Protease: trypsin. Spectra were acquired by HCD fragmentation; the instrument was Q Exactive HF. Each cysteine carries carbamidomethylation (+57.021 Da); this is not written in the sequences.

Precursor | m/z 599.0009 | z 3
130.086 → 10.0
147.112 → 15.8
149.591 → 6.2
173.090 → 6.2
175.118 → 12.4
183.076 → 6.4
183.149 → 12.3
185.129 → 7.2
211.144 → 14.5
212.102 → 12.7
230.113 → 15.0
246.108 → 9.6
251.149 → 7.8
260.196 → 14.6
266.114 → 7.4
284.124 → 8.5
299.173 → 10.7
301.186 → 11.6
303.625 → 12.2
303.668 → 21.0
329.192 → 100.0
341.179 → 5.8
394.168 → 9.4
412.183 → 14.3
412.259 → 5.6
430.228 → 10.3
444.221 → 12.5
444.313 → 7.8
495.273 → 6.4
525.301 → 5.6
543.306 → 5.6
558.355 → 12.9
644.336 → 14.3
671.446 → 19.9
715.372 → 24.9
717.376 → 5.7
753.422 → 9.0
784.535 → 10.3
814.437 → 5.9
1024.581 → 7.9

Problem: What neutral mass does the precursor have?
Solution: Result 1793.981 Da; calc: (m/z − 1.00728) × 3.

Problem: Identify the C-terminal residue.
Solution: R, that is, arginine.

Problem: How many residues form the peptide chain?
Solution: 18 residues long.

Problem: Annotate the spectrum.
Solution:
175.118 → y1+
329.192 → y3+
444.221 → y4+
644.336 → y6+
715.372 → y7+
814.437 → y8+
1024.581 → y10+
246.108 → b3+
430.228 → b5+
543.306 → b6+
341.179 → b4-H2O+
525.301 → b6-H2O+
753.422 → b8-H2O+
183.149 → internal-PL-CO
185.129 → internal-LA
211.144 → internal-PL

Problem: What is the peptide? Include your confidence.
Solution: SGTLALVEPLVASLDPGR [almost certain, 99%]

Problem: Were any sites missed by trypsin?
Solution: No, none.

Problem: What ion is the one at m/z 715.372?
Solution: The peak at m/z 715.372 belongs to y7+, i.e. the last 7 residues (ASLDPGR), charge 1+.